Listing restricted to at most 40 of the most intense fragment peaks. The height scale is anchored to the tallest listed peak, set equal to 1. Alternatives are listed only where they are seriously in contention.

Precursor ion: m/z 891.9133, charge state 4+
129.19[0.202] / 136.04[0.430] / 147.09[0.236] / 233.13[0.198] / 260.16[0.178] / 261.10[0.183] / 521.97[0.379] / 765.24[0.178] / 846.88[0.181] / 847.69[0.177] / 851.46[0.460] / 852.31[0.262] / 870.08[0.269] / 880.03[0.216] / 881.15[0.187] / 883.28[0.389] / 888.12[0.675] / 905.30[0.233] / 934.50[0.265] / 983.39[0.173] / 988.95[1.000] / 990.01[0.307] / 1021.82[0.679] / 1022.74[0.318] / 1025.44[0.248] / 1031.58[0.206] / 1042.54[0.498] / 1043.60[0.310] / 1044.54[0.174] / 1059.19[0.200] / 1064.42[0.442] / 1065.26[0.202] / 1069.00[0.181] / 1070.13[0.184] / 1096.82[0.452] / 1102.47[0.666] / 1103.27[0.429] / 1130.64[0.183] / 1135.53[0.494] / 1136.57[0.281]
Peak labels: 147.09 = y1 +K; 260.16 = y2 +I; 905.30 = y8; 1042.54 = y9 +H; 521.97 = y9²⁺; 934.50 = y23³⁺; 1021.82 = y25³⁺ +VY; 1064.42 = y26³⁺ +Q; 261.10 = b2 +YP; 765.24 = b6; 1069.00 = b26³⁺; 129.19 = y1-H2O; 233.13 = a2; 880.03 = y15²⁺ or y22³⁺; 1102.47 = y27³⁺ or b27³⁺; 136.04 = Y immonium; 1043.60 = y9 iso1
Top hit: YPNQVYYRPMDEYSNQNNFVHDCVNITIK (90%)
Mods: none | Molecular formula: C158H230N42O49S2 | Calculated mass: 3563.6238 Da | Backbone bonds with an ion: 9 of 28 | Protein match: Major prion protein (PRNP, P04156) | Position in protein: 157-185 | Organism: Homo sapiens | Measured neutral mass: 3563.624 Da | Order not shown by the fragments: Y1-P2, V5-Y6, Y7-V20, D22-I26

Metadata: Sample species: Homo sapiens. The sample: material: cerebrospinal fluid. Proteolysis was carried out with trypsin. The instrument was Orbitrap Fusion Lumos, and the fragmentation method was HCD. Fragment tolerance: 0.5 m/z.